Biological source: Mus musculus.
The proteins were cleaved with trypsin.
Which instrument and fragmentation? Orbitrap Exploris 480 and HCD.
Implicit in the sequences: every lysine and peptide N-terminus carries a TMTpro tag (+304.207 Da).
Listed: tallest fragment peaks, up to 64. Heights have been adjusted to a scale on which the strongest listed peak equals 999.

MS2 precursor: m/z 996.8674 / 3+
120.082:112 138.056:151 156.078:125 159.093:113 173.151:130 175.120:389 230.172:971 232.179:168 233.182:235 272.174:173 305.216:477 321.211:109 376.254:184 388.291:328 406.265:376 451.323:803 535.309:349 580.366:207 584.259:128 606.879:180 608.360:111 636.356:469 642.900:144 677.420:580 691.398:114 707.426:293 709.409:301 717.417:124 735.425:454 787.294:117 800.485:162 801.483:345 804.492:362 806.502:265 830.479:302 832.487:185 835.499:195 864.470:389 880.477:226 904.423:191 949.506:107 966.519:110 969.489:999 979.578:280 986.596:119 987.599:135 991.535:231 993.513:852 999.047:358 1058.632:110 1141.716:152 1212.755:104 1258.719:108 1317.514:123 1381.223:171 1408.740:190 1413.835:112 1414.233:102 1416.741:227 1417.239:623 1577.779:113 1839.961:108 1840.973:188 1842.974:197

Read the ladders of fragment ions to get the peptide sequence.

Charge 3+ and m/z 996.8674 put the neutral mass of the precursor at 2987.580 Da.

For the y series, read from the C-terminus and start from water plus a proton (19.018):
y1 451.323: +432.305 = K(+304.21)
y2 580.366: +129.043 = E
y3 709.409: +129.043 = E
y4 1141.716: +432.307 = K(+304.21)
y5 1212.755: +71.039 = A
Step from the last y ion to MH+: 1775.83 = unidentified residues

Here is the b series, read from the N-terminus and starting from a proton (1.007):
b1 406.265: +405.258 = T with the terminal +304.21
b2 535.309: +129.044 = E
b3 636.356: +101.047 = T
b4 735.425: +99.069 = V
b5 864.470: +129.045 = E
b6 993.513: +129.043 = E

From b 993.513, y 1212.755 and the neutral mass: 783.33 = unidentified residues

These steps get as far as TETVEE{783.33}AKEEK, leaving the gaps open.

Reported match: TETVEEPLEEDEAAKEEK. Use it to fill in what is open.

783.33 = PLEEDEA (calculated 783.329)
The whole peptide comes to 2987.564 Da, against 2987.580 measured.

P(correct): 0.99
Interpreted peaks: [(305.22, "whole tag"), (406.27, "b1"), (451.32, "y1"), (535.31, "b2"), (580.37, "y2"), (584.26, "internal PLEED"), (606.88, "y5²⁺"), (608.36, "a3"), (636.36, "b3"), (691.40, "y3-H2O"), (707.43, "a4"), (709.41, "y3"), (717.42, "b4-H2O"), (735.43, "b4"), (864.47, "b5"), (993.51, "b6"), (1141.72, "y4"), (1212.76, "y5")]